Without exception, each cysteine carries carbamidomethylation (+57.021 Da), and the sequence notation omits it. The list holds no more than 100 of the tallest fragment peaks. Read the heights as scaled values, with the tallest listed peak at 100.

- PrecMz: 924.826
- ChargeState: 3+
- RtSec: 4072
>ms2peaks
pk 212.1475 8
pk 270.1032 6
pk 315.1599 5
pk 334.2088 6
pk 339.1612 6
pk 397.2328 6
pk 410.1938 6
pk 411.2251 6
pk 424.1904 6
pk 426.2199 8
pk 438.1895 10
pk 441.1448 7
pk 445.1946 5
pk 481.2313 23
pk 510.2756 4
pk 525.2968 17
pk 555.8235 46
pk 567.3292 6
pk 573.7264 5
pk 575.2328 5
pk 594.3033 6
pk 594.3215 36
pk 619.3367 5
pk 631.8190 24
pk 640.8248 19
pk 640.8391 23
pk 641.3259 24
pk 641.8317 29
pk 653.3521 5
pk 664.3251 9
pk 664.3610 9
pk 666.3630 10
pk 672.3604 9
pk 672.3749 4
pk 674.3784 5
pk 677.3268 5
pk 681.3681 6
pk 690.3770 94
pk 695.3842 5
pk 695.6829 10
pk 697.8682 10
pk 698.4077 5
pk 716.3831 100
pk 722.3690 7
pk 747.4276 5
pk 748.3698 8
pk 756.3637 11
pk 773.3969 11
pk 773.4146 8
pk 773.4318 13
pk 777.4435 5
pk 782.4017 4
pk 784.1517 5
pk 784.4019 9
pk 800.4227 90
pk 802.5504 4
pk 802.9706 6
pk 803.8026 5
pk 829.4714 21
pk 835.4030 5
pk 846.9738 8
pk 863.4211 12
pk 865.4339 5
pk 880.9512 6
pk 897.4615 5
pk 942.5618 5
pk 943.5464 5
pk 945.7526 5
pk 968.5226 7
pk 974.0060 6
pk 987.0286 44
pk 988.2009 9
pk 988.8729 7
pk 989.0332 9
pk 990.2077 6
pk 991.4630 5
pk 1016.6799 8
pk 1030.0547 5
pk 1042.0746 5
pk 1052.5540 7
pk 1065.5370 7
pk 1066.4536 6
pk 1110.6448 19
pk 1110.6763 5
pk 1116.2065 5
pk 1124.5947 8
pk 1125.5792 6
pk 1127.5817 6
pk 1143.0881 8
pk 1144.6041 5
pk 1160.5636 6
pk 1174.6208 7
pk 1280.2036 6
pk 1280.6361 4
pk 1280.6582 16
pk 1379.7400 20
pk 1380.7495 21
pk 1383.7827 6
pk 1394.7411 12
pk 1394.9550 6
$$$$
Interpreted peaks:
mz,ion
525.2968,b5
555.8235,y11++
594.3215,int(PPSQAL)
619.3367,y6
672.3749,b6
681.3681,y14-H2O++
690.3770,y14++
716.3831,y7
773.4318,y16-H2O++
782.4017,b7-H2O
800.4227,b7
829.4714,y8
897.4615,b8
942.5618,y9
987.0286,y20++
1042.0746,y21-H2O++
1110.6448,y11
1124.5947,y22++
1280.6582,b12
1379.7400,y14
1380.7495,y14 13C
Possible identities: {"QSPIVFQPPSQALPGDPALLPGQSVTK": "highly likely"}
Modified residues: none | Molecular formula: C126H202N32O38 | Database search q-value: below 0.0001 | Order not shown by the fragments: Q1-V5, P9-A12, P14-D16, P17-A18, G22-K27

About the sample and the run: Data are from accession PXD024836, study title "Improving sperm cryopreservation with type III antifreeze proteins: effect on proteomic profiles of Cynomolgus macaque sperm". Experimental condition: organism: Macaca fascicularis; material: sperm. Proteolysis was carried out with trypsin. Data were collected on timsTOF Pro.